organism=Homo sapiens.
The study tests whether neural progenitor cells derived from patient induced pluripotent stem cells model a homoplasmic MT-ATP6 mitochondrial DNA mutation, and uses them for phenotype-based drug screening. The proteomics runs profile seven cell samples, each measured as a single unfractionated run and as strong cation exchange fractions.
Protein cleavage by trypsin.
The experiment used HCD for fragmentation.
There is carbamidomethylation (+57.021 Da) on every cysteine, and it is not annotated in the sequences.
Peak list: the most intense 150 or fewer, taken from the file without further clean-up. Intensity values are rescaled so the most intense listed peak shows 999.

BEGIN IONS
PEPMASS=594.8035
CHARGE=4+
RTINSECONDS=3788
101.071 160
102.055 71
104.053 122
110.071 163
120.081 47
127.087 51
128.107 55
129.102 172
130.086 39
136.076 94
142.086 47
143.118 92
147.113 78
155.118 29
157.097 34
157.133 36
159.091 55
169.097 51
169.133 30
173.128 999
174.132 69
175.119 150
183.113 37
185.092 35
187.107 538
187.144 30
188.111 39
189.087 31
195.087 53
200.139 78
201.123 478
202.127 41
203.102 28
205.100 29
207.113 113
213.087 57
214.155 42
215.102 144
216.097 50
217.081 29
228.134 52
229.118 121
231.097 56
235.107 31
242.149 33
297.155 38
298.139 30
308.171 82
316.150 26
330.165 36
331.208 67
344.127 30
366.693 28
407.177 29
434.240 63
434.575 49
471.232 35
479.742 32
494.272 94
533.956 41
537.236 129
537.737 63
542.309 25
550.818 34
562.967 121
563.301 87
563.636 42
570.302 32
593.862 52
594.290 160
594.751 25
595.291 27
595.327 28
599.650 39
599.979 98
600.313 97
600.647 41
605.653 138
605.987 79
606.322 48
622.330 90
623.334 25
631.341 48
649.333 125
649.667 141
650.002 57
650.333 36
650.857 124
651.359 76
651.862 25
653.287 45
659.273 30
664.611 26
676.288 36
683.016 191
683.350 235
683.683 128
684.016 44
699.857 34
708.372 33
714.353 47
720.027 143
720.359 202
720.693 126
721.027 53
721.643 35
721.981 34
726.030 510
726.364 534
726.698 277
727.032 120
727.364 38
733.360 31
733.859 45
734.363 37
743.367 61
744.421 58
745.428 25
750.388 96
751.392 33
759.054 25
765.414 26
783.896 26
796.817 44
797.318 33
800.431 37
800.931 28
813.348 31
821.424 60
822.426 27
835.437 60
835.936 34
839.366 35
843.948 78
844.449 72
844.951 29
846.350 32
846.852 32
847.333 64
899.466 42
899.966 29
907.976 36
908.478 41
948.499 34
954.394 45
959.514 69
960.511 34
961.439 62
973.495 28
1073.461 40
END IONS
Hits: {"TVETMQSALDAEVRSRNEAIR": "99%"}
Modified residues: none
Theoretical neutral mass: 2375.1863 Da
Intensity explained: 53%
Protein match: Myosin-3 (MYH3, P11055)
Location: 1594-1614
Observed mass: 2375.185 Da
Order not shown by the fragments: A8-L9, A11-E12, V13-I20
Peaks accounted for:
101.07: imm. Q
102.06: imm. E
104.05: imm. M
173.13: a2
174.13: a2 isotope
175.12: y1
183.11: b2-H2O
201.12: b2
202.13: b2 isotope
203.10: ET-CO internal
213.09: ET-H2O internal
216.10: QS internal
229.12: VE internal
231.10: ET internal
330.17: b3
434.24: y11+++
434.58: y11+++ isotope
471.23: RNEA internal
533.96: y14+++
542.31: y9-NH3++
550.82: y9++
562.97: y15+++
563.30: y15+++ isotope
563.64: y15+++ 2nd isotope
605.65: y16+++
605.99: y16+++ isotope
606.32: y16+++ 2nd isotope
649.33: y17+++
649.67: y17+++ isotope
650.00: y17+++ 2nd isotope
650.33: y17+++ 3rd isotope
650.86: y11++
651.36: y11++ isotope
651.86: y11++ 2nd isotope
683.02: y18+++
683.35: y18+++ isotope
683.68: y18+++ 2nd isotope
684.02: y18+++ 3rd isotope
699.86: y12-NH3++
708.37: y12++
726.03: y19+++
726.36: y19+++ isotope
726.70: y19+++ 2nd isotope
727.03: y19+++ 3rd isotope
759.05: y20+++
800.43: y14++
800.93: y14++ isotope
835.44: y15-NH3++
835.94: y15-NH3++ isotope
843.95: y15++
844.45: y15++ isotope
844.95: y15++ 2nd isotope
899.47: y16-NH3++
899.97: y16-NH3++ isotope
907.98: y16++
908.48: y16++ isotope
973.50: y17++